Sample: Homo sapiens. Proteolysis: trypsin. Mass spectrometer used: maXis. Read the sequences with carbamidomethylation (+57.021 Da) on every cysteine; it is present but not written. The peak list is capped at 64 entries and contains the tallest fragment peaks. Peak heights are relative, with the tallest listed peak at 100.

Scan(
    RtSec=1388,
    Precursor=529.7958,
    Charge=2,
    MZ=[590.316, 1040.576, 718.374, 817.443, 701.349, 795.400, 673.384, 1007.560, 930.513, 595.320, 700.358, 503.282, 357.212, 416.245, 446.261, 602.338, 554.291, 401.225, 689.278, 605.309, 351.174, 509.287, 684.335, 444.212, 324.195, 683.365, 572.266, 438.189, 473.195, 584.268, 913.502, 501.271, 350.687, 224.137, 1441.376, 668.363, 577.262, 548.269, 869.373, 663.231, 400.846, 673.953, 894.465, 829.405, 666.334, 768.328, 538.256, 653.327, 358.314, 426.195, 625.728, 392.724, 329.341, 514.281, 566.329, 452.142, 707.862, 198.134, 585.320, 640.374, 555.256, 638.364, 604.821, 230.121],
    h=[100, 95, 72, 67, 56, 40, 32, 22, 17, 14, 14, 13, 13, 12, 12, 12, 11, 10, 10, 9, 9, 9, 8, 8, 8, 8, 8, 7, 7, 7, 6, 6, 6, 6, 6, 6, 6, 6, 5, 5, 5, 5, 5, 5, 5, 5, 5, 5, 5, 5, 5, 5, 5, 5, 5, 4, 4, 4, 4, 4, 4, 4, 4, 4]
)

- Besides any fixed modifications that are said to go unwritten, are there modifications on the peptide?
  The answer is no.

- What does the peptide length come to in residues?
  10 residues long.

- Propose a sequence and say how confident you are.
  1) QLVQSGAEVK, confident, 99%

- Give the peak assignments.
  y6 = 590.316, y7 = 718.374, y8 = 817.443, y7-NH3 = 701.349, b8-H2O = 795.400, b6-H2O = 595.320, y7-H2O = 700.358, y5 = 503.282, y3-H2O = 357.212, y4 = 446.261, y7-NH3^2+ = 351.174, b3-NH3 = 324.195, y9-NH3 = 913.502, y7-H2O^2+ = 350.687, b2-H2O = 224.137, b9-H2O = 894.465

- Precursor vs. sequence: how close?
  The mass error is +0.3 ppm, as the calculated m/z is 529.7957.

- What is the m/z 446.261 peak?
  m/z 446.261, ion y4, the last 4 residues (AEVK), charge 1+.

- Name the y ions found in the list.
  y4, y5, y6, y7 and y8.